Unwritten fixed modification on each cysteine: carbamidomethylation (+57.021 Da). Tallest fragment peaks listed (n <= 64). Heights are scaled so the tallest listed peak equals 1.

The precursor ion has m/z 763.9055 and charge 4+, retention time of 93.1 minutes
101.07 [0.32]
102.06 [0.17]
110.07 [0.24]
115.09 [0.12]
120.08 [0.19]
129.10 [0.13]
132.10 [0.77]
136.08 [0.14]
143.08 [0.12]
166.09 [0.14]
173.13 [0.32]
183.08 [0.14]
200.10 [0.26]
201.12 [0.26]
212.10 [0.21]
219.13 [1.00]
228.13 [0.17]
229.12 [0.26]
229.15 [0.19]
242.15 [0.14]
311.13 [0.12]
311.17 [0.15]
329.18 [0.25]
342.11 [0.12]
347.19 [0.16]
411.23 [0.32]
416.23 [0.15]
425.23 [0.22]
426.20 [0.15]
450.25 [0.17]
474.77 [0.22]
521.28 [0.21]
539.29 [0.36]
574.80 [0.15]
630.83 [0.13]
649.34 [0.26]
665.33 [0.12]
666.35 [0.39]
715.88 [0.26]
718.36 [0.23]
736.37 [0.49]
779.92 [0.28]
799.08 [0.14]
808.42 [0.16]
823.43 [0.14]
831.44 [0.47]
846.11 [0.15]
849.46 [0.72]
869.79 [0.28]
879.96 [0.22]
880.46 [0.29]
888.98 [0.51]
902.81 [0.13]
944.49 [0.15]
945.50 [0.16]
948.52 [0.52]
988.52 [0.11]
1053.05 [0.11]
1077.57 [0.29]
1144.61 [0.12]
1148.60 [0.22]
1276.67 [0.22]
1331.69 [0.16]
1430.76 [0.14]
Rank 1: AAVAHAQSLVEAQPNVDKLVEDHLAVQSL - 99%
Elemental formula: C133H218N38O44 | Calculated monoisotopic mass: 3051.5989 Da | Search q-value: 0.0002 | Protein's organism: Homo sapiens | Observed mass: 3051.593 Da | Residues whose order the peaks leave open: A4-H5, P14-H23
Interpreted peaks:
y1 132.10
y2 219.13
y3 347.19
y16++ 888.98
y18++ 988.52
y19++ 1053.05
b2 143.08
b3 242.15
b5 450.25
b6 521.28
b7 649.34
b8 736.37
b9 849.46
b9++ 425.23
b10 948.52
b10++ 474.77
b11 1077.57
b11++ 539.29
b12 1148.60
b12++ 574.80
b13 1276.67
b23+++ 808.42
b24+++ 846.11
b25+++ 869.79
b26+++ 902.81
b27+++ 945.50
y2-H2O 201.12
y3-H2O 329.18
y16-NH3++ 880.46
y17-NH3++ 944.49
b8-H2O 718.36
b9-H2O 831.44
b9-H2O++ 416.23
a2 115.09
int AQ 200.10
int PN 212.10
int VQ 228.13
int VE 229.12
int PNV 311.17
int EAQP 426.20
immonium Q 101.07
immonium E 102.06
immonium H 110.07

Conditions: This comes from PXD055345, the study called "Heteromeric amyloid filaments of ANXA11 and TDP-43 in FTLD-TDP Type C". Organism: Homo sapiens. Sample conditions: material: prefrontal cortex, sarkosyl-insoluble filament extract; clinical group: FTLD-TDP type C; extract: sarkosyl-insoluble, chymotrypsin digest; fraction: 1. Digest: chymotrypsin. Fragmentation: HCD; instrument: Q Exactive Plus.